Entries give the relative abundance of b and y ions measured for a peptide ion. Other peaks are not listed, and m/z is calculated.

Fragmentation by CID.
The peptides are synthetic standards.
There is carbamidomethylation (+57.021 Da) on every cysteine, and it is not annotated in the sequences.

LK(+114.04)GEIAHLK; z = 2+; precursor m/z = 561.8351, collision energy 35
260.197 [5] (y2)
271.650 [2] (b4^2)
328.192 [2] (b5^2)
356.229 [15] (b2)
397.256 [7] (y3)
413.251 [3] (b3)
432.240 [18] (b7^2)
468.293 [11] (y4)
488.782 [9] (b8^2)
505.293 [43] (y8^2)
542.293 [8] (b4)
581.377 [9] (y5)
655.377 [5] (b5)
710.420 [5] (y6)
726.414 [8] (b6)
767.441 [100] (y7)
863.473 [11] (b7)
976.557 [10] (b8)
1009.579 [1] (y8)

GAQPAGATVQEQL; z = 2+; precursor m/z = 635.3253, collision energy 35
257.124 [11] (b3)
260.160 [4] (y2)
354.177 [2] (b4)
389.203 [8] (y3)
425.214 [15] (b5)
482.236 [8] (b6)
517.262 [17] (y4)
553.273 [100] (b7)
616.330 [24] (y5)
654.321 [17] (b8)
717.378 [83] (y6)
753.389 [22] (b9)
788.415 [13] (y7)
845.436 [26] (y8)
881.448 [17] (b10)
916.473 [2] (y9)
1010.490 [8] (b11)
1013.526 [71] (y10)
1138.549 [2] (b12)

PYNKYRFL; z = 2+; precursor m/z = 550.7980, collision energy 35
261.123 [19] (b2)
279.170 [5] (y2)
363.719 [3] (y5^2)
375.166 [26] (b3)
411.716 [19] (b6^2)
420.740 [24] (y6^2)
435.271 [18] (y3)
485.251 [59] (b7^2)
502.272 [55] (y7^2)
503.261 [21] (b4)
598.335 [83] (y4)
666.325 [7] (b5)
726.430 [41] (y5)
822.426 [10] (b6)
840.473 [100] (y6)
969.494 [4] (b7)
1003.536 [13] (y7)

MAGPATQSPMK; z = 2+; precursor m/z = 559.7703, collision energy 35
203.085 [8] (b2)
260.106 [8] (b3)
375.206 [8] (y3)
428.196 [4] (b5)
430.221 [31] (y8^2)
458.731 [100] (y9^2)
462.238 [14] (y4)
494.250 [11] (y10^2)
529.244 [6] (b6)
590.297 [12] (y5)
657.302 [4] (b7)
691.344 [17] (y6)
744.334 [4] (b8)
762.381 [7] (y7)
841.387 [2] (b9)
859.434 [21] (y8)
916.456 [48] (y9)
972.428 [3] (b10)
987.493 [9] (y10)

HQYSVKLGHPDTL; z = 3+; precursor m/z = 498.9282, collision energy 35
215.098 [4] (b3^2)
233.150 [8] (y2)
258.614 [1] (b4^2)
266.125 [6] (b2)
308.148 [2] (b5^2)
348.177 [2] (y3)
372.195 [2] (b6^2)
376.701 [5] (y7^2)
428.737 [15] (b7^2)
429.188 [5] (b3)
440.748 [21] (y8^2)
445.229 [36] (y4)
457.248 [6] (b8^2)
490.282 [24] (y9^2)
516.220 [7] (b4)
525.778 [100] (b9^2)
533.798 [1] (y10^2)
574.304 [2] (b10^2)
582.288 [5] (y5)
615.289 [18] (b5)
631.817 [42] (b11^2)
639.310 [9] (y6)
679.359 [12] (y12^2)
682.341 [50] (b12^2)
743.383 [2] (b6)
752.394 [13] (y7)
880.489 [2] (y8)
913.489 [3] (b8)

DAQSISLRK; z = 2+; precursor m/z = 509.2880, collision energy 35
147.113 [1] (y1)
187.071 [9] (b2)
303.214 [7] (y2)
315.130 [9] (b3)
352.227 [2] (y6^2)
402.162 [13] (b4)
416.298 [48] (y3)
436.235 [1] (b8^2)
451.775 [100] (y8^2)
503.330 [64] (y4)
602.278 [1] (b6)
616.414 [30] (y5)
703.446 [85] (y6)
831.505 [10] (y7)
871.463 [17] (b8)

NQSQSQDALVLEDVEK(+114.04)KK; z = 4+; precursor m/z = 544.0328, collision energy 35
216.134 [2] (y4^3)
243.109 [9] (b2)
259.176 [3] (y3^2)
330.141 [3] (b3)
368.208 [2] (y8^3)
373.232 [4] (y5^2)
401.231 [13] (y9^3)
430.745 [20] (y6^2)
438.926 [17] (y10^3)
458.199 [15] (b4)
462.605 [10] (y11^3)
495.267 [28] (y7^2)
500.947 [16] (y12^3)
517.346 [8] (y3)
551.809 [48] (y8^2)
572.644 [10] (y14^3)
601.343 [100] (y9^2)
615.330 [19] (y15^3)
644.341 [14] (y16^3)
646.388 [2] (y4)
657.885 [72] (y10^2)
673.290 [9] (b6)
676.340 [4] (b17^3)
687.027 [7] (y17^3)
693.404 [28] (y11^2)
745.457 [3] (y5)
750.917 [59] (y12^2)
788.317 [12] (b7)
814.946 [8] (y13^2)
858.462 [2] (y14^2)
859.354 [19] (b8)
860.484 [11] (y6)
972.438 [7] (b9)